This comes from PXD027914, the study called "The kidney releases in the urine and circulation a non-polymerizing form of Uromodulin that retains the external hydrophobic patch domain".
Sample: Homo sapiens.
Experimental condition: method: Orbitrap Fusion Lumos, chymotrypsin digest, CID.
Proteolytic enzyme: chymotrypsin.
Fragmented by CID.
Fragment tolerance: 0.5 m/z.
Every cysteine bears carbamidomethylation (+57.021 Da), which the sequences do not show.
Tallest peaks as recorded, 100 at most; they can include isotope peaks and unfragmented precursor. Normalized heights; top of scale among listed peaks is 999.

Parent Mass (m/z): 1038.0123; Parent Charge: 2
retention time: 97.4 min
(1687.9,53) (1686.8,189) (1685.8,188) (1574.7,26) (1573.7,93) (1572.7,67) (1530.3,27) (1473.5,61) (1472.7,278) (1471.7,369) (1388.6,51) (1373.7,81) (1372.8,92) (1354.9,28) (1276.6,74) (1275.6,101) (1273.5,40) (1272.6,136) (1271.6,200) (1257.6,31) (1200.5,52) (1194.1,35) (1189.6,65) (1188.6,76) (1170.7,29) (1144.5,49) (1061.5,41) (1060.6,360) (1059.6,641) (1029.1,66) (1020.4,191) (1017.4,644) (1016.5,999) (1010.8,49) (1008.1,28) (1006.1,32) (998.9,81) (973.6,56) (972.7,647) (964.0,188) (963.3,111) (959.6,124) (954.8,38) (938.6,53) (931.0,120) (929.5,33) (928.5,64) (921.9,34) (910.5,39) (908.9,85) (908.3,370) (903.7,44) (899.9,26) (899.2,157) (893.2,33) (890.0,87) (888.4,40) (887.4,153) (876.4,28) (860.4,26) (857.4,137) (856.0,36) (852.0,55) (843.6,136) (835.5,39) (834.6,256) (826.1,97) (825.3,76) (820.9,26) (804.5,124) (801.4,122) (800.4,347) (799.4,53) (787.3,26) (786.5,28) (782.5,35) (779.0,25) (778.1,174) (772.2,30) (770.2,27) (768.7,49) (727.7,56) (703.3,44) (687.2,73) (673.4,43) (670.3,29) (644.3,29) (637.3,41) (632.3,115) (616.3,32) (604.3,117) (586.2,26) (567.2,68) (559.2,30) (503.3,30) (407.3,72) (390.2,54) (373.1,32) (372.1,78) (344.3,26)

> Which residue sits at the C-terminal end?
Leucine or isoleucine (L/I).

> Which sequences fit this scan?
RTDGEGALSEPSATVTIEEL
Confidence: 99%

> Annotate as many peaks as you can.
372.1	y3-H2O
390.2	y3
503.3	y4
559.2	b5
586.2	y5-H2O
604.3	y5
616.3	b6
670.3	b7-NH3
687.2	b7
703.3	y6
786.5	y7-H2O
800.4	b8
801.4	b8 13C
804.5	y7
843.6	b17 2+
857.4	y8-H2O
887.4	b9
888.4	b9 13C
908.3	b18 2+
972.7	b19 2+
1016.5	b10
1017.4	b10 13C
1029.1	p-H2O 2+
1059.6	y10
1060.6	y10 13C
1188.6	y11
1189.6	y11 13C
1200.5	b12
1257.6	y12-H2O
1271.6	b13
1272.6	b13 13C
1275.6	y12
1276.6	y12 13C
1372.8	b14
1373.7	b14 13C
1471.7	b15
1472.7	b15 13C
1572.7	b16
1685.8	b17
1686.8	b17 13C

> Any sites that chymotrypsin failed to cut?
Cleavage did not occur after L8; the total is 1.

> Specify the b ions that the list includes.
b5, b6, b7, b8, b9, b10, b12, b13, b14, b15, b16, b17, b18 and b19.

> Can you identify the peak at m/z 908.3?
m/z 908.3 is labelled b18 2+, which refers to the first 18 residues (RTDGEGALSEPSATVTIE), charge 2+.